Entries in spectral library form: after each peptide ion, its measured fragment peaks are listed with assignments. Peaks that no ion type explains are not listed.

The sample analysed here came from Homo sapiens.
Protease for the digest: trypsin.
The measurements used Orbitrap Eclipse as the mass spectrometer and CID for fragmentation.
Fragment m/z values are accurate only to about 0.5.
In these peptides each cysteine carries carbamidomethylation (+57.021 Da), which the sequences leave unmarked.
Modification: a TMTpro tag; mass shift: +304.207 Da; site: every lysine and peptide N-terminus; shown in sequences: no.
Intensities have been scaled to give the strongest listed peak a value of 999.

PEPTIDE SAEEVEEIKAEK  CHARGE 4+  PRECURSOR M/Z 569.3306
410.82 47 b5²⁺
451.43 244 y1
452.43 37 y1 13C
475.48 108 b6²⁺
539.91 109 b7²⁺
542.32 999 y4²⁺ or b9³⁺
580.50 124 y2
581.49 26 y2 13C
596.56 186 b8²⁺
633.52 37 y3-H2O
651.55 155 y3
652.56 35 y3 13C
663.75 29 y6²⁺
721.51 39 b4
722.45 12 b4 13C
728.17 23 y7²⁺
812.80 61 b9²⁺
820.60 48 b5
821.57 16 b5 13C
1078.73 27 b7
1079.68 15 b7 13C
Est. probability: 0.99

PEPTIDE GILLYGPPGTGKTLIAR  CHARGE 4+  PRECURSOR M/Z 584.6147
351.40 89 b4²⁺
359.29 27 y3
432.99 230 b5²⁺
447.44 22 a2
461.51 333 b6²⁺
472.53 697 y4
475.41 124 b2
476.31 21 b2 13C
491.59 360 y12³⁺
545.86 332 y13³⁺
560.62 23 a3
637.63 21 b10²⁺
650.62 49 y10-H2O²⁺
659.79 208 y10²⁺
701.64 434 b4
702.61 126 b4 13C
708.30 999 y11²⁺
736.84 733 y12²⁺
818.33 319 y13²⁺
864.69 103 b5
865.77 35 b5 13C
874.88 25 y14²⁺
921.76 150 b6
922.76 56 b6 13C
Est. probability: 0.99